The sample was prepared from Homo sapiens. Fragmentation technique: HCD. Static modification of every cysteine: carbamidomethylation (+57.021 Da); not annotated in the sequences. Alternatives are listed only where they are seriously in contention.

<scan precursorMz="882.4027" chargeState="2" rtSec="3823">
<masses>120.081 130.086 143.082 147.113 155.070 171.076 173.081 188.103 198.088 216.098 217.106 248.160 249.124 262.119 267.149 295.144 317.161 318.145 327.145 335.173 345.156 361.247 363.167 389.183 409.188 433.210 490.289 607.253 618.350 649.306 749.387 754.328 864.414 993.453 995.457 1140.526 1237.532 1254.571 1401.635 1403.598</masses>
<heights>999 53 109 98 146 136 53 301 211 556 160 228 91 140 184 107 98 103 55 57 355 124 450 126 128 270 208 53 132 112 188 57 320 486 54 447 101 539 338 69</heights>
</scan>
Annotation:
120.081,immonium F
130.086,y1-NH3
147.113,y1
188.103,a2
198.088,b2-H2O
216.098,b2
248.160,y2
249.124,internal-TF
262.119,internal-FN
267.149,internal-FF-CO
295.144,internal-FF
335.173,a3
345.156,b3-H2O
361.247,y3
363.167,b3
409.188,internal-FFN
490.289,y4
607.253,b5-NH3
618.350,y5
749.387,y6
754.328,b6-NH3
864.414,y7
993.453,y8
1140.526,y9
1237.532,y10-NH3
1254.571,y10
1401.635,y11
Plausible peptides:
1) NTFFNFEDMQEITK	near certain, 99%
Modifications: none; Error: +2.0 ppm; Explained intensity: 82%; Bond coverage: 12 of 13; Source protein: Protein NDRG4 (NDRG4, Q9ULP0); Observed mass: 1762.791 Da; Order taken from the database: N1-T2